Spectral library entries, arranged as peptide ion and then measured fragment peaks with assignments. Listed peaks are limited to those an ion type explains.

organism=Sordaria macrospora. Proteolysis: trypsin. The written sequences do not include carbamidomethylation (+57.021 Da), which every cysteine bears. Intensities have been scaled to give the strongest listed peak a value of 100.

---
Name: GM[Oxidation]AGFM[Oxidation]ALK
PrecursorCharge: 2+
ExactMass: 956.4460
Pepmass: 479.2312
Mz: [86.097, 205.064, 753.395, 129.103, 147.113, 689.399, 120.081, 84.081, 130.087, 141.066, 682.363, 447.229, 618.364, 331.234, 260.196, 212.103, 625.336, 423.169]
int: [100, 50, 46, 41, 41, 40, 39, 28, 25, 24, 23, 17, 16, 12, 10, 8, 7, 6]
annotation: ["imm L/I", "b2", "y7", "y1-H2O", "y1", "y7-CH4SO", "imm F", "imm K-NH3", "y1-NH3", "b2-CH4SO", "y6", "precursor-CH4SO(2+)", "y6-CH4SO", "y3", "y2", "b3-CH4SO", "y5", "M[Oxidation]AGF internal"]
Probability correct: 99%

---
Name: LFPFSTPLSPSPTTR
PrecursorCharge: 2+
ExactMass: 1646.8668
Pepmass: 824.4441
Mz: [955.521, 217.133, 1143.595, 658.353, 245.128, 1056.567, 233.164, 120.078, 332.160, 745.387, 433.205, 314.150, 261.160, 694.360, 858.465, 685.856, 358.211, 183.148, 175.119, 1387.716, 1290.661, 211.144, 474.265, 1126.580, 685.361]
int: [100, 28, 27, 27, 26, 15, 14, 11, 10, 10, 9, 7, 7, 7, 5, 4, 4, 3, 3, 3, 2, 2, 2, 1, 1]
annotation: ["y9", "FP-CO internal", "y11", "y6", "FP internal", "y10", "a2", "imm F", "PFS internal", "y7", "PFST internal", "PFS-H2O internal", "b2", "y13(2+)", "y8", "y13-NH3(2+)", "b3", "PL-CO internal", "y1", "y13", "y12", "PL internal", "y4", "y11-NH3", "y13-H2O(2+)"]
Probability correct: 99%

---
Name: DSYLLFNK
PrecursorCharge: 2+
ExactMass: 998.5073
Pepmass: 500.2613
Mz: [136.075, 521.308, 261.156, 634.392, 408.223, 175.071, 348.119, 129.102, 203.066, 249.159, 797.453, 86.097, 366.130, 277.154, 147.112, 227.175, 244.130, 223.107, 88.040, 120.081, 262.120, 84.081, 391.196, 199.180, 130.086, 243.144, 479.212, 185.055, 251.101, 375.201, 338.134, 461.202, 504.278]
int: [100, 37, 35, 32, 32, 31, 27, 18, 14, 13, 13, 12, 10, 10, 10, 7, 7, 6, 6, 5, 5, 4, 4, 3, 3, 3, 3, 3, 3, 3, 1, 1, 1]
annotation: ["imm Y", "y4", "y2", "y5", "y3", "a2", "b3-H2O", "y1-H2O", "b2", "YL-CO internal", "y6", "imm L/I", "b3", "YL internal", "y1", "LL internal", "y2-NH3", "SY-CO internal", "a1", "imm F", "FN internal", "imm K-NH3", "y3-NH3", "LL-CO internal", "y1-NH3", "y2-H2O", "b4", "b2-H2O", "SY internal", "LFN internal", "a3", "b4-H2O", "y4-NH3"]
Probability correct: 99%

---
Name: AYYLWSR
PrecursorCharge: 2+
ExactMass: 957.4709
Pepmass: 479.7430
Mz: [136.076, 207.113, 724.378, 561.315, 448.231, 86.097, 235.108, 249.160, 175.119, 272.175, 159.091, 262.152, 431.202, 398.171, 299.141, 300.171, 277.154, 245.124, 327.133, 274.120, 887.441, 707.349, 706.361, 430.216]
int: [100, 81, 72, 41, 39, 27, 23, 12, 11, 11, 10, 7, 6, 6, 6, 3, 3, 3, 2, 1, 1, 1, 1, 1]
annotation: ["imm Y", "a2", "y5", "y4", "y3", "imm L/I", "b2", "YL-CO internal", "y1", "LW-CO internal", "imm W", "y2", "y3-NH3", "b3", "YY-CO internal", "LW internal", "YL internal", "y2-NH3", "YY internal", "WS internal", "y6", "y5-NH3", "y5-H2O", "y3-H2O"]
Probability correct: 99%

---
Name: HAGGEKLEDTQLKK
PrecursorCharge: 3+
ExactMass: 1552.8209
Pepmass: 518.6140
Mz: [129.102, 209.103, 861.466, 147.113, 452.187, 130.086, 580.283, 732.425, 974.549, 181.108, 708.884, 617.396, 275.208, 242.187, 469.216, 673.366, 338.182, 388.292, 323.145, 1166.547, 347.188, 583.779, 1279.611, 843.458, 230.113, 675.353, 345.141, 424.195, 937.424, 574.770, 956.546, 804.395, 257.196, 215.139, 487.785, 243.134, 248.114]
int: [100, 51, 48, 31, 23, 22, 22, 21, 21, 21, 15, 14, 13, 9, 9, 9, 7, 6, 6, 5, 5, 4, 3, 3, 3, 3, 3, 3, 2, 2, 2, 2, 2, 2, 2, 2, 2]
annotation: ["y1-H2O", "b2", "y7", "y1", "b5", "y1-NH3", "b6", "y6", "y8", "a2", "y13(2+)", "y5", "y2", "KL internal", "b9(2+)", "y12(2+)", "b7-H2O(2+)", "y3", "b4", "b11", "b7(2+)", "b11(2+)", "b12", "y7-H2O", "TQ internal", "b7-H2O", "DTQ internal", "a5", "b9", "b11-H2O(2+)", "y8-H2O", "b8-H2O", "y2-H2O", "LE-CO internal", "y8(2+)", "LE internal", "b3-H2O"]
Probability correct: 99%